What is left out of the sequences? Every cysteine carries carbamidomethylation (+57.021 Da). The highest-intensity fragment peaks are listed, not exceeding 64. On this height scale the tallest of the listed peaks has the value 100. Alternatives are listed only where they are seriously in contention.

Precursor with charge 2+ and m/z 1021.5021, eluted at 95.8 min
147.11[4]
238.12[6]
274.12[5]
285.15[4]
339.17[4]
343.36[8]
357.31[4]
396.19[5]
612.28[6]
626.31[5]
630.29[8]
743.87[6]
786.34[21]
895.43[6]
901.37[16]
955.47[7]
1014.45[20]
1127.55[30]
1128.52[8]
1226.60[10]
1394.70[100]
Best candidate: SFGPTGTPAVIIDCGTGYTK
ID confidence: 0.90
Also possible: -
Elemental formula: C90H140N22O30S; Calculated monoisotopic mass: 2040.9826 Da; Precursor mass error: +3.4 ppm; Bond coverage: 8 of 19; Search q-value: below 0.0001; Neutral mass: 2040.990 Da
Assigned peaks:
m/z 1394.70: y13
m/z 1127.55: y10
m/z 786.34: y7
m/z 1014.45: y9
m/z 901.37: y8
m/z 1226.60: y11
m/z 630.29: b7-H2O
m/z 895.43: y18-H2O 2+
m/z 626.31: y6
m/z 274.12: b3-H2O
m/z 147.11: y1

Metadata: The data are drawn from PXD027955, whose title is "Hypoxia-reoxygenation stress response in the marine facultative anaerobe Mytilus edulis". In terms of species, the sample is from Mytilus edulis. Sample details: material: digestive gland mitochondria; extract: phosphoprotein enrichment; treatment: normoxic control. Proteins were subjected to digestion with trypsin. The experiment used Q Exactive as its mass spectrometer.